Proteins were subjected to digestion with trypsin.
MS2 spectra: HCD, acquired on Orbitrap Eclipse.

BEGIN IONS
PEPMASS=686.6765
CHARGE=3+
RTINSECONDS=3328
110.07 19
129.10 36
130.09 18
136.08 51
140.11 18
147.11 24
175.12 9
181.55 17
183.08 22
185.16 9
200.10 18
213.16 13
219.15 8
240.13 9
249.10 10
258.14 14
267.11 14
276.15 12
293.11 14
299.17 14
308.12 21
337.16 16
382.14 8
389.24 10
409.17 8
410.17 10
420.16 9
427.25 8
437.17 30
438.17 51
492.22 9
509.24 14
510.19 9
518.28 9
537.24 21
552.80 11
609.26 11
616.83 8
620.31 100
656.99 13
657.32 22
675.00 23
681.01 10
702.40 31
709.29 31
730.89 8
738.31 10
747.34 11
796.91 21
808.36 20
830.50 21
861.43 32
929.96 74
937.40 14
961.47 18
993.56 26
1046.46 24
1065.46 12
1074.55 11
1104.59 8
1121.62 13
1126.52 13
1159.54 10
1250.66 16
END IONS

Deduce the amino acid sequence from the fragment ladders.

The neutral mass calculated from the precursor m/z 686.6765 and charge 3+ is 2057.008 Da.

y series | from C-terminus | start H2O + H+ (19.018):
y1 147.11: +128.09 = K
y2 276.15: +129.04 = E
y3 389.24: +113.09 = L/I
y4 518.28: +129.04 = E
y(n) 702.40: +184.12 = a gap that could be A + L/I
y(n) 830.50: +128.10 = K
y(n) 993.56: +163.06 = Y
y(n) 1121.62: +128.06 = Q
y(n) 1250.66: +129.04 = E
What is left from the last y ion to MH+: 807.35 = a gap (residues unknown)

b series read N-terminus first; origin at a proton (1.007):
b2 200.10: +199.09 = a gap that could be A + Q
b3 337.16: +137.06 = H
b(n) 709.29: +372.13 = a gap (residues unknown)
b(n) 808.36: +99.07 = V
b(n) 937.40: +129.04 = E
b(n) 1065.46: +128.06 = Q

Putting the steps together: [199.09]H[372.13]VEQYK[184.12]ELEK. This is not a full sequence. Leu and Ile weigh the same, so both are written L.

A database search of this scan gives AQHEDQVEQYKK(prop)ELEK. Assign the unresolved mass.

The gap of 199.09 is AQ, calculated 199.096.
The gap of 372.13 is EDQ, calculated 372.128.
The gap of 184.12 is K(prop), calculated 184.121.
Calculated mass 2057.007 Da; observed 2057.008 Da.

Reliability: 90%
Peak annotations: {"immonium H": 110.07, "y1-18": 129.10, "y1-17": 130.09, "immonium Y": 136.08, "y1": 147.11, "b2-17": 183.08, "b2": 200.10, "internal HE-18": 249.10, "y2-18": 258.14, "internal HE": 267.11, "y2": 276.15, "b3": 337.16, "internal HED": 382.14, "y3": 389.24, "internal K(prop)EL": 427.25, "internal QHED": 510.19, "y4": 518.28, "y8-17^2": 552.80, "y9-18^2": 616.83, "y14^3": 620.31, "parent-17^3": 681.01, "y5": 702.40, "b6": 709.29, "y11-17^2": 730.89, "y12^2": 796.91, "b7": 808.36, "y6": 830.50, "y13^2": 861.43, "y14^2": 929.96, "b8": 937.40, "y7": 993.56, "b9": 1065.46, "y8-17": 1104.59, "y8": 1121.62, "y9": 1250.66}